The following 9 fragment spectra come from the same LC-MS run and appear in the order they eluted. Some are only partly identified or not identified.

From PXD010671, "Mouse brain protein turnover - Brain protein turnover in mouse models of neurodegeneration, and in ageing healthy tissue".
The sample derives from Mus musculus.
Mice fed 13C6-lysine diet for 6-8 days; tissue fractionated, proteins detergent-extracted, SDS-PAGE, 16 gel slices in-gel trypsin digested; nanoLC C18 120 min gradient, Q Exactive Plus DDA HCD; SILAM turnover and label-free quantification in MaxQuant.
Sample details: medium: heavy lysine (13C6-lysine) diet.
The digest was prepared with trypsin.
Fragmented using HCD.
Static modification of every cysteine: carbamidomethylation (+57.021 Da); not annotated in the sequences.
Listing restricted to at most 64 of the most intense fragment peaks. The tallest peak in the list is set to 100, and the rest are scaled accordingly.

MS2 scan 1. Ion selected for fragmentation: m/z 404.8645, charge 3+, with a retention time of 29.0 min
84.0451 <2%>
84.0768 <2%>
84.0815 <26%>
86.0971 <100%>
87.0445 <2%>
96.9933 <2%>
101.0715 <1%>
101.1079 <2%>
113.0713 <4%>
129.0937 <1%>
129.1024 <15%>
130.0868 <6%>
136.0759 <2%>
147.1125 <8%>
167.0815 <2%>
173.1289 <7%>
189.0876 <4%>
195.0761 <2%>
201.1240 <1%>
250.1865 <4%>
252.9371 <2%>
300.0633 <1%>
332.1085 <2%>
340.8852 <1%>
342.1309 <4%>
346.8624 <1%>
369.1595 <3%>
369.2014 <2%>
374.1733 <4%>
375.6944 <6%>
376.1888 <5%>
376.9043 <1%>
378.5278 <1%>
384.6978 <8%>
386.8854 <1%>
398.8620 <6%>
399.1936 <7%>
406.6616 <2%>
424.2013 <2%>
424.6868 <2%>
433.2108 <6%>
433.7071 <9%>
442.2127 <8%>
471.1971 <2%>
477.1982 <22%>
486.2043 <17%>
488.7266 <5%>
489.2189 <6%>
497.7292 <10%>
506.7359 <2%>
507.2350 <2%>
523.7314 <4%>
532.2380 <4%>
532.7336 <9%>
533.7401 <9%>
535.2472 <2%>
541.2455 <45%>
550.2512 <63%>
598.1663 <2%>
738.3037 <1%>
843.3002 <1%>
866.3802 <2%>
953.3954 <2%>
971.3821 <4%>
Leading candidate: LSEDVEQVKK, carrying a calcium ion in place of two protons (+37.947 Da) at an undetermined site
Probability correct: 0.90
Protein: Syntaxin-1B (Stx1b, P61264); Neutral mass: 1211.572 Da
Peak identities:
* 147.1125 = y1
* 384.6978 = y6++
* 442.2127 = y7++
* 506.7359 = y8++
* 550.2512 = y9++
* 201.1240 = b2
* 533.7401 = b9++
* 129.1024 = y1-H2O
* 130.0868 = y1-NH3
* 375.6944 = y6-H2O++
* 376.1888 = y6-NH3++
* 433.2108 = y7-H2O++
* 497.7292 = y8-H2O++
* 541.2455 = y9-H2O++
* 173.1289 = a2
* 398.8620 = prec-H2O+++
* 399.1936 = prec-NH3+++
* 332.1085 = internal-SED
* 84.0451 = immonium E-H2O
* 84.0815 = immonium K-NH3
* 86.0971 = immonium L/I
* 101.0715 = immonium Q
* 101.1079 = immonium K
* 507.2350 = y8++ iso1

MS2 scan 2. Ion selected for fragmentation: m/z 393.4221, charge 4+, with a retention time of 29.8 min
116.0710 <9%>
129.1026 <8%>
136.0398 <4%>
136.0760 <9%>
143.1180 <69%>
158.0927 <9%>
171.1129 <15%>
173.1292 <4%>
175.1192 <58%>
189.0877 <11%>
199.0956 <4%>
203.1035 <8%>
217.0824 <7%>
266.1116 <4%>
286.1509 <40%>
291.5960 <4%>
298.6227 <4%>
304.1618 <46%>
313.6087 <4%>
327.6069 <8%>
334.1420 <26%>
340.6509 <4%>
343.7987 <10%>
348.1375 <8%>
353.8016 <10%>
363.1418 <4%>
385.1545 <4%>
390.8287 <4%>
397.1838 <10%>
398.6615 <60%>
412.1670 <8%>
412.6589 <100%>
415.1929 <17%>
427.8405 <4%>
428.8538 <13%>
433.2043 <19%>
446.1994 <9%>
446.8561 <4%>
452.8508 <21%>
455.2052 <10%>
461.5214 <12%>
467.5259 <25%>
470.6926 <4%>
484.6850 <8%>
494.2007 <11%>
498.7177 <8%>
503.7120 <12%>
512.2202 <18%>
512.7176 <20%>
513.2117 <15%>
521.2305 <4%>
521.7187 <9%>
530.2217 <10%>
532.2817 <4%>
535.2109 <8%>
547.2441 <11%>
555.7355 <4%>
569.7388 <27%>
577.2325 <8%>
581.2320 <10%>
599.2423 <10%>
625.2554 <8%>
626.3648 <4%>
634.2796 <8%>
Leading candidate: AVTEQGAELSNEER, carrying a calcium ion in place of two protons (+37.947 Da) at an undetermined site
Probability correct: 0.90
Protein: 14-3-3 protein theta (Ywhaq, P68254); Neutral mass: 1569.659 Da
Peak identities:
* 175.1192 = y1
* 304.1618 = y2
* 433.2043 = y3
* 547.2441 = y4
* 634.2796 = y5
* 171.1129 = b2
* 158.0927 = y1-NH3
* 286.1509 = y2-H2O
* 415.1929 = y3-H2O
* 530.2217 = y4-NH3
* 484.6850 = y8-NH3++
* 143.1180 = a2

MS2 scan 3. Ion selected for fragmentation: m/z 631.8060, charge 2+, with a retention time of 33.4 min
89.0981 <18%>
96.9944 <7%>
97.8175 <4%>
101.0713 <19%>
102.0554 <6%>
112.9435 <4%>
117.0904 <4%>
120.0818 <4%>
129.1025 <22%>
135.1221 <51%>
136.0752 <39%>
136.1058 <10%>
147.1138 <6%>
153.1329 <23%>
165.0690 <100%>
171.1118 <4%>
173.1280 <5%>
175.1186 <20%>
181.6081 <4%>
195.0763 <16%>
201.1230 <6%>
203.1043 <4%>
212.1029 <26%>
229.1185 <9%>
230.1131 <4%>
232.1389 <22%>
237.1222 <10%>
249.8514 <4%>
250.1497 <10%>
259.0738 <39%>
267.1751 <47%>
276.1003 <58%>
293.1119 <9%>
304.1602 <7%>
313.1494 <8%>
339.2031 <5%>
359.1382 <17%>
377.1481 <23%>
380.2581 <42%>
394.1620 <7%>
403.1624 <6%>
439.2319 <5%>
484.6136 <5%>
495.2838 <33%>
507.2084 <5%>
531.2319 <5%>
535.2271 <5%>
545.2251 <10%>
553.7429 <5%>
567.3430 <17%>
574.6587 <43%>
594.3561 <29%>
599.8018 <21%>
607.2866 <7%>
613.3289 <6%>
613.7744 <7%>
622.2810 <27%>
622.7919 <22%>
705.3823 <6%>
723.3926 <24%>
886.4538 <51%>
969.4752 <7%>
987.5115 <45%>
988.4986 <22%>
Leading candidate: M(ox)QTYEVDLNK(+6)
Probability correct: 0.99
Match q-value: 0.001; Protein: Succinate dehydrogenase [ubiquinone] iron-sulfur subunit, mitochondrial (Sdhb, Q9CQA3); Neutral mass: 1261.597 Da; Order not shown by the fragments: M1-Q2
Peak identities:
* 153.1329 = y1
* 267.1751 = y2
* 380.2581 = y3
* 495.2838 = y4
* 594.3561 = y5
* 723.3926 = y6
* 886.4538 = y7
* 987.5115 = y8
* 276.1003 = b2
* 377.1481 = b3
* 135.1221 = y1-H2O
* 136.1058 = y1-NH3
* 250.1497 = y2-NH3
* 705.3823 = y6-H2O
* 212.1029 = b2-CH4SO
* 259.0738 = b2-NH3
* 313.1494 = b3-CH4SO
* 359.1382 = b3-H2O
* 599.8018 = prec-CH4SO++
* 622.7919 = prec-H2O++
* 201.1230 = internal-EV-CO
* 229.1185 = internal-EV
* 230.1131 = internal-QT
* 293.1119 = internal-YE
* 394.1620 = internal-TYE
* 507.2084 = internal-YEVD
* 101.0713 = immonium Q
* 102.0554 = immonium E
* 136.0752 = immonium Y

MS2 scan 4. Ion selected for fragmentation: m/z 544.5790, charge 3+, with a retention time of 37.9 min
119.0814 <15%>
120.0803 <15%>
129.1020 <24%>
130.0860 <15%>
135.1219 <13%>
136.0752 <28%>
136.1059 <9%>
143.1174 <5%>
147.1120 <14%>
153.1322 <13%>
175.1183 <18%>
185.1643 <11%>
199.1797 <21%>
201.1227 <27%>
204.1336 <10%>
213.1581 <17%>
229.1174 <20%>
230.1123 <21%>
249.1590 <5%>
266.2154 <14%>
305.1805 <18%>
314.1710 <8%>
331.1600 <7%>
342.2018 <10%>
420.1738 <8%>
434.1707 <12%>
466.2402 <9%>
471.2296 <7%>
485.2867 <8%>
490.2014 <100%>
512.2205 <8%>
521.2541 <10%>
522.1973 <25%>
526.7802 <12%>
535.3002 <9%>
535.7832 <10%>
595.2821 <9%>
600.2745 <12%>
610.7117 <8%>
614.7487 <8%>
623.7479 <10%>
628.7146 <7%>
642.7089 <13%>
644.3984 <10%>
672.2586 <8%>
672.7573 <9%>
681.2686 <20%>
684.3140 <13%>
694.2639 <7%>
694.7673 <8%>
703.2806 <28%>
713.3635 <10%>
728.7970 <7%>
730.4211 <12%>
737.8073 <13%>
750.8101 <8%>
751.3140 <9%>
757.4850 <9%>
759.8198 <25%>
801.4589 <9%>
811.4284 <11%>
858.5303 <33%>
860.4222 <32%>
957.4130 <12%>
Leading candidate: ILDETQEAVEYQR plus a calcium ion in place of two protons (+37.947 Da), site not determined
Probability correct: 0.90
Protein: Charged multivesicular body protein 6 (Chmp6, P0C0A3); Neutral mass: 1630.715 Da
Peak identities:
* 175.1183 = y1
* 466.2402 = y3
* 595.2821 = y4
* 703.2806 = y11++
* 759.8198 = y12++
* 342.2018 = b3
* 694.7673 = y11-NH3++
* 750.8101 = y12-H2O++
* 751.3140 = y12-NH3++
* 199.1797 = a2
* 136.0752 = immonium Y

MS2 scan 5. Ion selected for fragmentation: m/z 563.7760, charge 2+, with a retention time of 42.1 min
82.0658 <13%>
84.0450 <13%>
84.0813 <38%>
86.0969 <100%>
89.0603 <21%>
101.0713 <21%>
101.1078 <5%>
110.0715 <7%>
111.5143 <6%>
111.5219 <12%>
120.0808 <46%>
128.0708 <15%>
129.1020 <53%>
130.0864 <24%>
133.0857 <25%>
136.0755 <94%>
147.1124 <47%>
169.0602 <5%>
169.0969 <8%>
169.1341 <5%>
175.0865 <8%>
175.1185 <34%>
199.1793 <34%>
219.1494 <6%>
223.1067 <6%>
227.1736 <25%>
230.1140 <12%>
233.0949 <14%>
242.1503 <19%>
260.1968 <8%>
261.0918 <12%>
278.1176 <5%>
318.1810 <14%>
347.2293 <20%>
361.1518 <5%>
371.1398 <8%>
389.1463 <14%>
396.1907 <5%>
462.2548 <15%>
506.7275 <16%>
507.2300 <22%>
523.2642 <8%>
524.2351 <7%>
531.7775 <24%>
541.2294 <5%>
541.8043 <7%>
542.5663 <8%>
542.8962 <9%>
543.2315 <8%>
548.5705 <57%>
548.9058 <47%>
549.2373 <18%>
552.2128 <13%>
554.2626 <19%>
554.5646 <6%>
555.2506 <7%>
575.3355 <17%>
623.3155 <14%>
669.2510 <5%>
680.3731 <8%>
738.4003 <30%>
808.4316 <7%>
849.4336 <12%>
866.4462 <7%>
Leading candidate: (ac)-MSQYLDSLK
Probability correct: 0.85
Other possibilities: another sequence or form (confidence 0.15)
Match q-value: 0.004; Protein: NADH-cytochrome b5 reductase 1 (Cyb5r1, Q9DB73); Neutral mass: 1125.537 Da; Order not shown by the fragments: M1-S2
Peak identities:
* 147.1124 = y1
* 260.1968 = y2
* 347.2293 = y3
* 462.2548 = y4
* 575.3355 = y5
* 738.4003 = y6
* 866.4462 = y7
* 261.0918 = b2
* 389.1463 = b3
* 552.2128 = b4
* 129.1020 = y1-H2O
* 130.0864 = y1-NH3
* 849.4336 = y7-NH3
* 371.1398 = b3-H2O
* 233.0949 = a2
* 361.1518 = a3
* 84.0450 = immonium Q-NH3
* 84.0813 = immonium K-NH3
* 86.0969 = immonium L/I
* 101.0713 = immonium Q
* 101.1078 = immonium K
* 136.0755 = immonium Y

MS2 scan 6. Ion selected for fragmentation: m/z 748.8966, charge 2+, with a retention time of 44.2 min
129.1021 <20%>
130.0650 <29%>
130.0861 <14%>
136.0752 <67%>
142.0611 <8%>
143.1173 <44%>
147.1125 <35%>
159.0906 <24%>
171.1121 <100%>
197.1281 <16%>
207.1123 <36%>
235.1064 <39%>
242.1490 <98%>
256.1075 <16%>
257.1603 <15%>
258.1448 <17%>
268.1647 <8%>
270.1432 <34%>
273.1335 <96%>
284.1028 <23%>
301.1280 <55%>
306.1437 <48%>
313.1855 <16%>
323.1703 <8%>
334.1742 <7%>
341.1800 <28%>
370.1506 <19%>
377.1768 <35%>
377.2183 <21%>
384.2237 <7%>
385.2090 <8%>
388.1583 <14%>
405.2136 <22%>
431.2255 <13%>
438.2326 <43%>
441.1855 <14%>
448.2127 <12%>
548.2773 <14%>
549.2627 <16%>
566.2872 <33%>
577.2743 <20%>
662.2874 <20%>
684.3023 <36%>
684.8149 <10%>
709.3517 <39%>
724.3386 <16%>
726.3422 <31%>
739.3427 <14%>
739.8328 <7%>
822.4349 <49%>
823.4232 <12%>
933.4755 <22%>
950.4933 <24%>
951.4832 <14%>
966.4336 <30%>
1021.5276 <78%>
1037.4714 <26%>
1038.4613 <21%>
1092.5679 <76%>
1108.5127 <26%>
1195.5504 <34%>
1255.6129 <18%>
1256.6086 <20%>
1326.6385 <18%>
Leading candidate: VAAYAAQLE(me)QYQK
Probability correct: 0.90
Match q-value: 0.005; Protein: Beta-soluble NSF attachment protein (Napb, P28663); Neutral mass: 1495.779 Da; Order not shown by the fragments: V1-A2, Y11-Q12
Peak identities:
* 147.1125 = y1
* 438.2326 = y3
* 566.2872 = y4
* 709.3517 = y5
* 822.4349 = y6
* 950.4933 = y7
* 1021.5276 = y8
* 1092.5679 = y9
* 1255.6129 = y10
* 171.1121 = b2
* 242.1490 = b3
* 405.2136 = b4
* 129.1021 = y1-H2O
* 130.0861 = y1-NH3
* 257.1603 = y2-H2O
* 258.1448 = y2-NH3
* 548.2773 = y4-H2O
* 549.2627 = y4-NH3
* 933.4755 = y7-NH3
* 143.1173 = a2
* 377.2183 = a4
* 207.1123 = internal-AY-CO
* 235.1064 = internal-AY
* 306.1437 = internal-AAY
* 313.1855 = internal-AQL
* 384.2237 = internal-AAQL
* 385.2090 = internal-QLE(me)
* 136.0752 = immonium Y
* 1256.6086 = y10 iso1

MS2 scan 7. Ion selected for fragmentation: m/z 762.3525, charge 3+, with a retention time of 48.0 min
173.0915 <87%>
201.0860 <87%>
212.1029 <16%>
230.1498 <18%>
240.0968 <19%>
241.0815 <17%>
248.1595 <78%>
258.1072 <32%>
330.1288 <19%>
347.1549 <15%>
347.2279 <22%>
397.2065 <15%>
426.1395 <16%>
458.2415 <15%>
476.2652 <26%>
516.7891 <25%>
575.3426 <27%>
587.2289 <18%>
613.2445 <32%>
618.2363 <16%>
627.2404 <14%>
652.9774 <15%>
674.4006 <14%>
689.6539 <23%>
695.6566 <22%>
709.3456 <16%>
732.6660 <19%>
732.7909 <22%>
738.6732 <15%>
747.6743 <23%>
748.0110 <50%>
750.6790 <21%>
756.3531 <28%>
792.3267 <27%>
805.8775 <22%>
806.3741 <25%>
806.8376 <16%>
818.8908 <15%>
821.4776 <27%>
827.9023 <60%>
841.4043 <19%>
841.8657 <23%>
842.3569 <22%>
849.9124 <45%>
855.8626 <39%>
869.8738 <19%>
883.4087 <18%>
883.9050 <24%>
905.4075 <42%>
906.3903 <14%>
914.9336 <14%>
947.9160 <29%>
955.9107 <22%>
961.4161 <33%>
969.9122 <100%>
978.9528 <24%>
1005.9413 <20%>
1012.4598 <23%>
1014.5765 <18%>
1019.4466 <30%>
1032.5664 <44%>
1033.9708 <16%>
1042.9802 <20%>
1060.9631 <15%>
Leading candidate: AEEQEPELTSTPNFVVEVTK with a calcium ion in place of two protons (+37.947 Da) (unlocalised)
Probability correct: 0.90
Protein: Complement component 1 Q subcomponent-binding protein, mitochondrial (C1qbp, Q8R5L1); Neutral mass: 2284.036 Da
Peak identities:
* 248.1595 = y2
* 347.2279 = y3
* 476.2652 = y4
* 575.3426 = y5
* 674.4006 = y6
* 821.4776 = y7
* 1032.5664 = y9
* 516.7891 = y9++
* 849.9124 = y15++
* 1042.9802 = y18++
* 695.6566 = y18+++
* 738.6732 = y19+++
* 201.0860 = b2
* 330.1288 = b3
* 587.2289 = b5
* 230.1498 = y2-H2O
* 841.4043 = y15-NH3++
* 1033.9708 = y18-H2O++
* 173.0915 = a2
* 756.3531 = prec-H2O+++
* 458.2415 = internal-PNFV

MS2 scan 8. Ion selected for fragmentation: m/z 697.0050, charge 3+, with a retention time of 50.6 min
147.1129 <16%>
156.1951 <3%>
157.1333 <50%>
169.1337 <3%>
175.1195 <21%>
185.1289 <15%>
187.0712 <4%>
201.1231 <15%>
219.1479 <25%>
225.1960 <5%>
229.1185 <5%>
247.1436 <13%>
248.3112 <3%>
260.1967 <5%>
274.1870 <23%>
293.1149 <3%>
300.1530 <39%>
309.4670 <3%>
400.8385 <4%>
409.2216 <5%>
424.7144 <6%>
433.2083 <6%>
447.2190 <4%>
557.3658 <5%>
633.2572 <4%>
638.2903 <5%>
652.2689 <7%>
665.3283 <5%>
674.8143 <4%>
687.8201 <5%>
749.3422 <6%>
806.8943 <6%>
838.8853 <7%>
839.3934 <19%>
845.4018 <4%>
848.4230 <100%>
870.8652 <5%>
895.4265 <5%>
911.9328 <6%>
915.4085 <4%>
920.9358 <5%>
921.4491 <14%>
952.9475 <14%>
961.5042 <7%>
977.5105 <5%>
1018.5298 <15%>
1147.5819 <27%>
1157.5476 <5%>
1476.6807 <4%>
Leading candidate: AIDIYEQVGTSAMDSPLLK with a potassium ion in place of a proton (+37.956 Da) (unlocalised)
Probability correct: 0.40
Other possibilities: another sequence or form (confidence 0.60)
Neutral mass: 2087.993 Da
Peak identities:
* 147.1129 = y1
* 260.1967 = y2
* 557.3658 = y5
* 961.5042 = y9
* 838.8853 = y15++
* 895.4265 = y16++
* 952.9475 = y17++
* 185.1289 = b2
* 300.1530 = b3
* 157.1333 = a2

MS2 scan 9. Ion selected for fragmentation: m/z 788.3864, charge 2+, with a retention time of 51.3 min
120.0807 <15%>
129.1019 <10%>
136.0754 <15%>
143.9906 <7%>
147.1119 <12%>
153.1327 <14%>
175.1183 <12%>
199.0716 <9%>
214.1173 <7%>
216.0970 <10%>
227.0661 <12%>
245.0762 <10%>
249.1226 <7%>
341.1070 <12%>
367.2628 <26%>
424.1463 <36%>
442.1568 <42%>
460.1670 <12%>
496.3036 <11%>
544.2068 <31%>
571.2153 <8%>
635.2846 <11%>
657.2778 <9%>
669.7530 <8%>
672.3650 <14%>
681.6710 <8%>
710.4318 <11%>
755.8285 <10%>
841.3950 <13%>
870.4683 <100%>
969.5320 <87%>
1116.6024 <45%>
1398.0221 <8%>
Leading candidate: EDNTFVCTLETLK(+6)
Probability correct: 0.99
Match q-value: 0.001; Protein: BTB/POZ domain-containing protein KCTD4 (Kctd4, Q9D7X1); Neutral mass: 1574.758 Da; Order not shown by the fragments: E1-D2, N3-T4, T8-L9, T11-L12
Peak identities:
* 153.1327 = y1
* 367.2628 = y3
* 496.3036 = y4
* 710.4318 = y6
* 870.4683 = y7
* 969.5320 = y8
* 1116.6024 = y9
* 245.0762 = b2
* 460.1670 = b4
* 227.0661 = b2-H2O
* 341.1070 = b3-H2O
* 442.1568 = b4-H2O
* 216.0970 = internal-NT
* 249.1226 = internal-TF
* 120.0807 = immonium F